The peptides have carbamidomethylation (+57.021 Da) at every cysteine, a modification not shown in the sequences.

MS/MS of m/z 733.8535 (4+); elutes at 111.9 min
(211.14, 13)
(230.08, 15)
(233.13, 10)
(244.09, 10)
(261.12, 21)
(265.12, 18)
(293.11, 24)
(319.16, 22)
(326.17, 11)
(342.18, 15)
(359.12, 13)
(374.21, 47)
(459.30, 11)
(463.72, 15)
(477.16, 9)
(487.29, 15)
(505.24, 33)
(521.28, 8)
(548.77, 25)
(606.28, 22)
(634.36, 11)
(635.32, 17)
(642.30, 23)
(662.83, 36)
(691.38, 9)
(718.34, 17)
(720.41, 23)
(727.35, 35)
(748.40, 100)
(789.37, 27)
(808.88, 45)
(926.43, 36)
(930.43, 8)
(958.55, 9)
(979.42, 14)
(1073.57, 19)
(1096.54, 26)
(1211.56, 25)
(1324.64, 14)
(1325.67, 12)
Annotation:
ion	m/z
y3	319.16
y4	505.24
y5	642.30
y6	789.37
y7	926.43
y7²⁺	463.72
y9	1096.54
y9²⁺	548.77
y10	1211.56
y10²⁺	606.28
y11	1324.64
y11²⁺	662.83
y12²⁺	727.35
y13²⁺	808.88
y15²⁺	930.43
b2	211.14
b3	374.21
b4	487.29
b5	634.36
b6	691.38
b7	748.40
b9	958.55
b10	1073.57
y12-H2O²⁺	718.34
y16-NH3²⁺	979.42
a4	459.30
a7	720.41
int. DN	230.08
int. PY-CO	233.13
int. NE	244.09
int. PY	261.12
int. EY-CO	265.12
int. EY	293.11
int. PLD	326.17
int. DNE	359.12
int. PYIF	521.28
int. PYIFGG	635.32
Proposed peptide: LPYIFGGPLDNEYEIDGLHFHWGDK (near certain)
Modified residues: none
Molecular formula: C139H190N32O39
Calculated mass: 2931.3868 Da
Precursor error: -0.6 ppm
Explained intensity: 96%
Bonds covered: 18 of 24
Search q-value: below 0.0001
Protein match: Alpha-carbonic anhydrase domain-containing protein (101738069, A0A8R2AKQ6)
Species: Bombyx mori
Measured neutral mass: 2931.385 Da

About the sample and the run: Sampled organism(s): Bombyx mori. Sample conditions: material: whole animal; time: pupa, day 3 post-pupation; stage: pupa. Proteolysis: trypsin. Acquired on Orbitrap Exploris 480 with HCD.